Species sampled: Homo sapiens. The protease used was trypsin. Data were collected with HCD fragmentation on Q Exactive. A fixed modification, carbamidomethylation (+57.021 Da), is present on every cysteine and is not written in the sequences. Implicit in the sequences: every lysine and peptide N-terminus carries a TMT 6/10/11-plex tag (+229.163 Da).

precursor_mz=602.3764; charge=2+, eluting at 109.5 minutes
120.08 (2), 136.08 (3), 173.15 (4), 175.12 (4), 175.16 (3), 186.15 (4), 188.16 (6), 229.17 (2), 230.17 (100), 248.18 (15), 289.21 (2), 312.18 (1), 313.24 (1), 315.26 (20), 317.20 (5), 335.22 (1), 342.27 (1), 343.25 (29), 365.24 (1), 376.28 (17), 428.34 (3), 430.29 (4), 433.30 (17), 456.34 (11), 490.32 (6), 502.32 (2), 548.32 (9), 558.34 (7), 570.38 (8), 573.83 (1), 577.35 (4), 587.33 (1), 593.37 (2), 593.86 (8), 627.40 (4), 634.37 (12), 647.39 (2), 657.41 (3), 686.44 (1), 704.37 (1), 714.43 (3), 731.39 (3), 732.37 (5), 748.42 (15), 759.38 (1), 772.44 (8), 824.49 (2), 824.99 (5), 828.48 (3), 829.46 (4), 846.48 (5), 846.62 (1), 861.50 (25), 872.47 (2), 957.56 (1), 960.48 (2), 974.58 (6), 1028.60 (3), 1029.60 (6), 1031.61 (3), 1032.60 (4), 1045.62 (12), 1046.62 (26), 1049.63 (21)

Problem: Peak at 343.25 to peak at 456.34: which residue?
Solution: The difference is 113.09, which corresponds to leucine or isoleucine (L/I), residue mass 113.08.

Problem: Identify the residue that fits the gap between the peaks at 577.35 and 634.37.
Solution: The residue mass of glycine (G) is 57.02, which matches the gap of 57.02.

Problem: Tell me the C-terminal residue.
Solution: It is lysine (K).

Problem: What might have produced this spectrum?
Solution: ILNGSNK, 0.99

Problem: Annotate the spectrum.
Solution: 230.17 is intact tag; 343.25 is b1; 861.50 is y6; 315.26 is a1; 376.28 is y1; 748.42 is y5; 634.37 is y4; 456.34 is b2; 593.86 is prec-NH3²⁺; 570.38 is b3; 490.32 is y2; 627.40 is b4; 577.35 is y3; 828.48 is b6; 714.43 is b5; 428.34 is a2; 731.39 is y5-NH3; 593.37 is prec-H2O²⁺; 686.44 is a5
Likely co-fragmented peptide: SIQVDGK/2 at m/z 602.87, with 430.29 is b2; 433.30 is y2; 548.32 is y3; 558.34 is b3; 647.39 is y4; 657.41 is b4; 772.44 is b5; 829.46 is b6